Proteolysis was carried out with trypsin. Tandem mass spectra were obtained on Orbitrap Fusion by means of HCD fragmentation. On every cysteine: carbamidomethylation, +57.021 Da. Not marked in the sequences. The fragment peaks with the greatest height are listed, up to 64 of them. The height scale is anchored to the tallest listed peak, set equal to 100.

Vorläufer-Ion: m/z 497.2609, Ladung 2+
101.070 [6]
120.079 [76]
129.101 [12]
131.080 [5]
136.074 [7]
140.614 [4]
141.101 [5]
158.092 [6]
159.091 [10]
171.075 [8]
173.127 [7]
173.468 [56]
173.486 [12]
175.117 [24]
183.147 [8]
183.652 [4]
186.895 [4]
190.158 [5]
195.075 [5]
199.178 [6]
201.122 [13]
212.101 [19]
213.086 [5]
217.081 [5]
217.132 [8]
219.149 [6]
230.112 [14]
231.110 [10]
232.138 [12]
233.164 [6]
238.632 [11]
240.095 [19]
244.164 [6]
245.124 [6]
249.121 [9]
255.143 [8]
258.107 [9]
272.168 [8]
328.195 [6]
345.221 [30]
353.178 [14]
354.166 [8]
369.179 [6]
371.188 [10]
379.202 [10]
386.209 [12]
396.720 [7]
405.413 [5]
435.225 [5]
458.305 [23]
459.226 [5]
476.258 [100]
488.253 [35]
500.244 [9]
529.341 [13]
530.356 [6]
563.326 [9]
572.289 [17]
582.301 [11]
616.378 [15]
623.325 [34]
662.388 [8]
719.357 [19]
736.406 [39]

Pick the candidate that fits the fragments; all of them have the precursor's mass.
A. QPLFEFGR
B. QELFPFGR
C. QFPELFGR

B, QELFPFGR.

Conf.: secure, 99%
Interpreted peaks: y1 = 175.117 | y2 = 232.138 | y3 = 379.202 | y4 = 476.258 | y4++ = 238.632 | y5 = 623.325 | y6 = 736.406 | b2 = 258.107 | b3 = 371.188 | y1-NH3 = 158.092 | y4-NH3 = 459.226 | b2-H2O = 240.095 | b3-H2O = 353.178 | b3-NH3 = 354.166 | b4-H2O = 500.244 | a1 = 101.070 | a2 = 230.112 | p-H2O++ = 488.253 | internal FP-CO = 217.132 | internal FP = 245.124 | immonium F = 120.079